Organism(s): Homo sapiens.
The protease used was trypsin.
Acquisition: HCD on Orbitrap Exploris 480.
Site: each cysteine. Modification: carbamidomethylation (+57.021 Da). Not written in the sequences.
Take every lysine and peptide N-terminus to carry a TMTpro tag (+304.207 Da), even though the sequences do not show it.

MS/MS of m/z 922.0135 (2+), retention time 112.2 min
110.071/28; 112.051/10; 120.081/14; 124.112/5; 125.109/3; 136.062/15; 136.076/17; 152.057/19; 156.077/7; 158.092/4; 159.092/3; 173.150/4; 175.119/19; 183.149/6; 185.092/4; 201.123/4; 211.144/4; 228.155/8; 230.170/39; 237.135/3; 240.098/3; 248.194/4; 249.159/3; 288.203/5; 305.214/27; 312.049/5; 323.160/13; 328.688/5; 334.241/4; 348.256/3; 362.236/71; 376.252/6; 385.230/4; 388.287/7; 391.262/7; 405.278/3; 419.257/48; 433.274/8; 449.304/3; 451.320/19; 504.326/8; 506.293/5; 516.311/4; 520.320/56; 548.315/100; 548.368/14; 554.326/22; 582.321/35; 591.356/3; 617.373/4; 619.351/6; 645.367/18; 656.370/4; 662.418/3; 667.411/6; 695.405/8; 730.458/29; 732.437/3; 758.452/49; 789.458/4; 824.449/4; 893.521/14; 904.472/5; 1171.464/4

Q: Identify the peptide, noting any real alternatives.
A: GAWLGMNFNPK
Estimated confidence: confident, 99%
Next best: none found

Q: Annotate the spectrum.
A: immonium F at 120.081, immonium W at 159.092, tag ion at 305.214, a1 at 334.241, b1 at 362.236, a2 at 405.278, b2 at 433.274, y1 at 451.320, y2 at 548.368, a3 at 591.356, b3 at 619.351, y3 at 662.418, b4 at 732.437, b5 at 789.458

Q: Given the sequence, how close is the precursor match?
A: Calc. m/z 922.0127, error +0.9 ppm.